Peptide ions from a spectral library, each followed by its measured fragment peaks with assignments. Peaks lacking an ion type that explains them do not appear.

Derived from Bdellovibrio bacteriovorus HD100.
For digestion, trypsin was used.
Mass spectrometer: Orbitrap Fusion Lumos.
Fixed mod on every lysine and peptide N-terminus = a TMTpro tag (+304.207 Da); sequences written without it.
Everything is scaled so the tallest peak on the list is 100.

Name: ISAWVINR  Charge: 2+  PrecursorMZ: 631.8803
(175.118,79) [y1]
(272.135,38) [y2-NH3]
(305.214,44) [whole tag]
(345.154,25) [int(SAW)]
(385.218,29) [y3-NH3]
(390.303,32) [a1]
(402.244,21) [y3]
(418.299,65) [b1]
(444.224,27) [int(SAWV)]
(505.331,22) [b2]
(576.367,100) [b3]
(623.361,16) [p-NH3²⁺]
(687.393,23) [y5]
(734.453,18) [a4]
(758.429,14) [y6]
(762.444,99) [b4]
(845.462,95) [y7]
(861.512,92) [b5]
Conf.: high

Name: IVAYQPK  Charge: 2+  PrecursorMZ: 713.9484
(305.214,17) [whole tag]
(390.303,20) [a1]
(418.298,48) [b1]
(451.319,16) [y1]
(517.366,27) [b2]
(548.372,100) [y2]
(560.409,3) [a3]
(588.403,30) [b3]
(658.419,5) [y3-H2O]
(659.402,11) [y3-NH3]
(676.429,6) [y3]
(705.438,4) [p-NH3²⁺]
(723.473,6) [a4]
(751.466,29) [b4]
(839.490,9) [y4]
(851.532,7) [a5]
(879.524,37) [b5]
(910.531,11) [y5]
(1009.603,16) [y6]
Conf.: high

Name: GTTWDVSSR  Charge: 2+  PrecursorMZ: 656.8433
(262.150,13) [y2]
(305.213,10) [whole tag]
(349.183,9) [y3]
(430.239,9) [y4-H2O]
(448.250,100) [y4]
(463.280,9) [b2]
(564.328,15) [b3]
(647.838,12) [p-H2O²⁺]
(750.409,9) [b4]
(865.437,57) [b5]
(964.503,15) [b6]
Conf.: high

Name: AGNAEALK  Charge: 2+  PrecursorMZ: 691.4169
(305.214,44) [whole tag]
(348.257,21) [a1]
(376.252,60) [b1]
(433.272,13) [b2]
(451.319,100) [y1]
(547.313,40) [b3]
(564.402,50) [y2]
(590.357,12) [a4]
(618.350,43) [b4]
(635.439,64) [y3]
(682.904,23) [p-NH3²⁺]
(719.402,12) [a5]
(747.396,87) [b5]
(764.481,28) [y4]
(818.431,88) [b6]
(835.522,28) [y5]
(903.523,11) [a7]
(931.513,71) [b7]
(949.555,15) [y6]
(1006.585,43) [y7]
Conf.: high

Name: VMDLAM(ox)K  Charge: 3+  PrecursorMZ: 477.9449
(303.201,8) [y3-CH4SO²⁺]
(305.213,12) [whole tag]
(335.199,3) [y3²⁺]
(376.287,5) [a1]
(404.282,23) [b1]
(451.319,43) [y1]
(507.332,3) [a2]
(534.357,29) [y2-CH4SO]
(535.321,11) [b2]
(598.353,14) [y2]
(605.394,8) [y3-CH4SO]
(650.349,100) [b3]
(669.392,6) [y3]
(735.441,4) [a4]
(763.434,21) [b4]
(834.472,8) [b5]
Conf.: high

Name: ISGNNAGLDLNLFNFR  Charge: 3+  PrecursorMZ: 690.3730
(171.112,5) [int(GL)]
(175.119,12) [y1]
(201.123,10) [int(LD-CO)]
(228.134,6) [int(LN)]
(229.118,7) [int(LD)]
(262.118,5) [int(FN)]
(286.139,9) [int(GLD)]
(322.187,12) [y2]
(343.161,9) [int(DLN)]
(390.302,12) [a1]
(418.297,95) [b1]
(419.202,12) [y3-NH3]
(436.229,23) [y3]
(487.317,12) [b2-H2O]
(505.329,36) [b2]
(544.341,6) [b3-H2O]
(562.353,25) [b3]
(566.270,5) [y4-NH3]
(583.298,56) [y4]
(648.398,8) [a4]
(676.394,100) [b4]
(696.382,37) [y5]
(762.439,6) [a5]
(772.425,3) [b5-H2O]
(773.408,14) [b5-NH3]
(790.436,45) [b5]
(793.397,9) [y6-NH3]
(810.424,68) [y6]
(833.479,7) [a6]
(861.471,22) [b6]
(901.467,23) [b7-NH3]
(906.480,4) [y7-NH3]
(918.493,49) [b7]
(923.509,65) [y7]
(1021.511,9) [y8-NH3]
(1038.534,87) [y8]
(1129.581,8) [b9-NH3]
(1146.605,9) [b9]
(1151.619,17) [y9]
(1190.632,3) [y10-H2O]
(1191.619,8) [y10-NH3]
(1208.638,65) [y10]
(1279.678,9) [y11]
Conf.: high